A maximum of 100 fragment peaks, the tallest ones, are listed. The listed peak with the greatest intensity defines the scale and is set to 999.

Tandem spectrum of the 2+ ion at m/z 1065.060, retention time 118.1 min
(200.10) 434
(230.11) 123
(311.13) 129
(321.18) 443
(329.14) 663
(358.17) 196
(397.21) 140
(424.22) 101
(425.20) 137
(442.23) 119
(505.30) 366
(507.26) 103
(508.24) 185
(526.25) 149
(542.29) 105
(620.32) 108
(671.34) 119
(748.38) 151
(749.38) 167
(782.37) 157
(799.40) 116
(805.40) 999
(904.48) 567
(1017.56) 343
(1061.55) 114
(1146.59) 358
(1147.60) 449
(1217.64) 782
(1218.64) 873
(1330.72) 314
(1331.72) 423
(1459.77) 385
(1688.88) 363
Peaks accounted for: b2 at 200.10 | internal TQ at 230.11 | b3-H2O at 311.13 | y3 at 321.18 | b3 at 329.14 | internal TQQ at 358.17 | b4-H2O at 424.22 | b4-NH3 at 425.20 | b4 at 442.23 | y5 at 505.30 | b5-NH3 at 526.25 | y6 at 620.32 | b6 at 671.34 | y8 at 748.38 | b7-NH3 at 782.37 | b7 at 799.40 | y9 at 805.40 | y10 at 904.48 | y11 at 1017.56 | y12 at 1146.59 | y12 iso1 at 1147.60 | y13 at 1217.64 | y13 iso1 at 1218.64 | y14 at 1330.72 | y14 iso1 at 1331.72
Candidate: QAEITQQIAEIVGGADALSSK
P(correct): 99%
Theoretical neutral mass: 2128.1012 Da
Share of listed intensity explained: 85%
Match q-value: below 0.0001
Measured neutral mass: 2128.105 Da
Order not fixed by the main ion series: Q1-A2, T5-Q6, G14-A15, A17-L18, S19-K21

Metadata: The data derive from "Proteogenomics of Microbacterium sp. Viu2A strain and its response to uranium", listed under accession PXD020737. Species sampled: Microbacterium sp. Digest: trypsin. What were the spectra measured on? Q Exactive HF.